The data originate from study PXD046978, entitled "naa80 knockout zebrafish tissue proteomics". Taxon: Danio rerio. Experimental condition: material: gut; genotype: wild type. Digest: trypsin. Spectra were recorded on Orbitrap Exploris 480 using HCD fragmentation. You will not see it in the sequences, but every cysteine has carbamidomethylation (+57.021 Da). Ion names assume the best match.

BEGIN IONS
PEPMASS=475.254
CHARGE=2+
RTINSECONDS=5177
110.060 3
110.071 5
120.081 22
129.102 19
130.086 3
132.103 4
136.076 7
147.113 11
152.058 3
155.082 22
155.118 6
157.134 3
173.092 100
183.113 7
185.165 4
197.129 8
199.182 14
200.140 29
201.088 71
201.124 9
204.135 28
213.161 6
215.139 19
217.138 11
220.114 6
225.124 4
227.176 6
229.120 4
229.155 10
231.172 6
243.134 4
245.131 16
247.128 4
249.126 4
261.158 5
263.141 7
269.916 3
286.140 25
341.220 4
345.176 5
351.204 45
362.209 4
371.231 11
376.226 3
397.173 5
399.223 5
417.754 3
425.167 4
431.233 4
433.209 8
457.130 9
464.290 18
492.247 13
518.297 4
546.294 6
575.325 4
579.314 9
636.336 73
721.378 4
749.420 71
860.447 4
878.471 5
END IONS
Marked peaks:
  147.113 y1
  204.135 y2
  351.204 y3
  464.290 y4
  579.314 y5
  636.336 y6
  749.420 y7
  878.471 y8
  201.088 b2
  129.102 y1-H2O
  130.086 y1-NH3
  860.447 y8-H2O
  173.092 a2
  201.124 internal DI-CO
  215.139 internal EL-CO
  225.124 internal EL-H2O
  229.120 internal DI
  243.134 internal EL
  261.158 internal IF
  286.140 internal LGD
  399.223 internal LGDI
  433.209 internal GDIF
  120.081 immonium F
Possible sequences: {"AELGDIFGK": "99%"}
Formula: C43H68N10O14 | Intensity explained: 67% | Measured neutral mass: 948.493 Da